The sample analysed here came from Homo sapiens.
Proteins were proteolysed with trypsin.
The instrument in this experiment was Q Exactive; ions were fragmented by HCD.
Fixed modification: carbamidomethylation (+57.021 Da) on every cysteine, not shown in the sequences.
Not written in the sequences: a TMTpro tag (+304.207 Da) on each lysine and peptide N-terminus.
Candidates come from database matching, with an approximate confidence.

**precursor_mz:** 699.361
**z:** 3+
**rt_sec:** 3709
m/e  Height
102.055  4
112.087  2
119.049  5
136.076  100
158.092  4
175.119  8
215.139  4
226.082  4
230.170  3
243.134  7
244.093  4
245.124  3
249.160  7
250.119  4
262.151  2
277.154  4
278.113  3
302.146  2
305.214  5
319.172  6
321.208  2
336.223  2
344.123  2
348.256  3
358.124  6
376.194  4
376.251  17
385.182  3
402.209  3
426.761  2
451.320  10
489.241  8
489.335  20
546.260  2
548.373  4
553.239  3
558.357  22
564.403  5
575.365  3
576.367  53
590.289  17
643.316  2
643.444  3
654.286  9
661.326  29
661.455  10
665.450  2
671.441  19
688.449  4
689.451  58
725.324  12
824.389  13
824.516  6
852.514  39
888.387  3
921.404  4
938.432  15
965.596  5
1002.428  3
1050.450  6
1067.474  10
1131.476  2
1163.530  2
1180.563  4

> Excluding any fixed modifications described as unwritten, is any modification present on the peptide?
Modified: yes (oxidation on M13).

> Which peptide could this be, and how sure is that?
ALSIYLENYATSM(+15.99)GSR - 0.99

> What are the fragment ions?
[(136.08, "imm(Y)"), (689.45, "b4"), (576.37, "b3"), (852.51, "b5"), (661.33, "y7-CH4SO"), (558.36, "b3-H2O"), (489.34, "b2"), (671.44, "b4-H2O"), (376.25, "b1"), (590.29, "y6-CH4SO"), (938.43, "y9-CH4SO"), (824.39, "y8-CH4SO"), (725.32, "y7"), (1067.47, "y10-CH4SO"), (661.46, "a4"), (654.29, "y6"), (489.24, "y5-CH4SO"), (175.12, "y1"), (243.13, "int LE"), (249.16, "int IY-CO"), (319.17, "y3"), (824.52, "a5"), (305.21, "intact tag"), (965.60, "b6"), (102.06, "imm(E)"), (277.15, "int IY"), (250.12, "int NY-CO"), (548.37, "a3"), (1180.56, "y11-CH4SO"), (244.09, "int EN"), (215.14, "int LE-CO"), (158.09, "y1-NH3"), (226.08, "int EN-H2O"), (348.26, "a1"), (1002.43, "y9"), (402.21, "y4-CH4SO"), (553.24, "y5"), (888.39, "y8"), (278.11, "int NY"), (245.12, "y2-NH3"), (1131.48, "y10"), (112.09, "imm(R-NH3)"), (302.15, "y3-NH3"), (262.15, "y2")]

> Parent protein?
T-complex protein 1 subunit alpha (TCP1, P17987), residues 418 to 433.

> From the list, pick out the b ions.
b1, b2, b3, b4, b5 and b6.